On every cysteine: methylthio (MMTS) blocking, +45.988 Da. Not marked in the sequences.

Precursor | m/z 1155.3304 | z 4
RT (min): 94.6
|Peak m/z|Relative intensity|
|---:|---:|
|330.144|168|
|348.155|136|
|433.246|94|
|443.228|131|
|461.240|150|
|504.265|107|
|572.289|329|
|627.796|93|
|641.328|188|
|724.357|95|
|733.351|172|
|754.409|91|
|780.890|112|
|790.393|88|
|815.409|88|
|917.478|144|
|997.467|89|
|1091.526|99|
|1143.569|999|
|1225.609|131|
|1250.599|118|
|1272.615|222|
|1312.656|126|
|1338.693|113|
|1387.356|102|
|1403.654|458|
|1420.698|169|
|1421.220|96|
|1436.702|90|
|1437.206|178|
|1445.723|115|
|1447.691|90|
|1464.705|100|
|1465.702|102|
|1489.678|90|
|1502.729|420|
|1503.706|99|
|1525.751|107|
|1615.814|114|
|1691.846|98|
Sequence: YPSIPWTEYINTILSPNAQLKDDETIIVMEPEYIHDLEK (probable, 90%)
Chemical formula: C211H321N47O67S
Calculated mass: 4617.2877 Da
Matched intensity: 74%
Bonds covered: 16 of 38
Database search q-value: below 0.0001
Protein match: Neprilysin-2-like (LOC103516775, A0A1S3DE08)
Protein positions: 281-319
Ion assignments: y4 (504.265); y5 (641.328); y6 (754.409); y7 (917.478); y9 (1143.569); y9^2 (572.289); y10 (1272.615); y11 (1403.654); y12 (1502.729); y13 (1615.814); y24^2 (1420.698); b3 (348.155); b4 (461.240); b10 (1250.599); b12 (1465.702); b14 (1691.846); b25^2 (1445.723); y10-H2O^2 (627.796); b3-H2O (330.144); b4-H2O (443.228); b12-H2O (1447.691); b25-H2O^2 (1436.702); b25-NH3^2 (1437.206); a4 (433.246)

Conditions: Species of origin: Diaphorina citri. Whole psyllids cryoground, TCA/acetone precipitation, urea/TEAB resuspension, DTT reduction, MMTS alkylation, trypsin digestion, MCX SPE cleanup; LC-MS/MS on a Q Exactive. Protease: trypsin. Which instrument? Q Exactive.